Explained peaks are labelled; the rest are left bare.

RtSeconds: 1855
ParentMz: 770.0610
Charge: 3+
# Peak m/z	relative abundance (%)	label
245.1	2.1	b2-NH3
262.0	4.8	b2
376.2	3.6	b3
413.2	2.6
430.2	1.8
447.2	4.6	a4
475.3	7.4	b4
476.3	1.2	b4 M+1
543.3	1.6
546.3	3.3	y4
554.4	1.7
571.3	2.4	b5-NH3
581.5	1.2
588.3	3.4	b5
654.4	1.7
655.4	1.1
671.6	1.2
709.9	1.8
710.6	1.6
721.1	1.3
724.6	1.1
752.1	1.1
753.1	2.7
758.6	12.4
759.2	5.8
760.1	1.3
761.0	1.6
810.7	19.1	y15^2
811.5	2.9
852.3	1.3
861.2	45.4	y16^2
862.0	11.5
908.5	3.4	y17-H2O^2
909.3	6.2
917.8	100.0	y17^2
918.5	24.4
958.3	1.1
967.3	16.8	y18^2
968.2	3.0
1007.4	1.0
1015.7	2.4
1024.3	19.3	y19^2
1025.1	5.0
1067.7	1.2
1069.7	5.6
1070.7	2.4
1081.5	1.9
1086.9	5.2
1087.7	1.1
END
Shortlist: {"FNNVLTSNGAEITGTKDWGKR": "confident"}
Modifications: none
Elemental formula: C100H158N30O33
Calculated monoisotopic mass: 2307.1608 Da
Precursor mass error: +0.2 ppm
Backbone bonds with an ion: 6 of 20
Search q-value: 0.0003
Protein match: Small ribosomal subunit protein bS6 (rpsF, P21468)
Protein positions: 26-46
Species: Bacillus subtilis
Measured neutral mass: 2307.161 Da
Residues whose order the peaks leave open: F1-N2, S7-D17, W18-R21

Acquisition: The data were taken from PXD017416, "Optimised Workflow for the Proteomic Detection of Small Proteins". Sampled organism(s): Bacillus subtilis subsp. subtilis str. 168. Sample conditions: strain: 168 trp+; material: cells (intracellular proteins); extract: Arg-C digest; method: LTQ Orbitrap Elite, CID. How were the ions fragmented? By CID. Fragment tolerance: 0.5 m/z.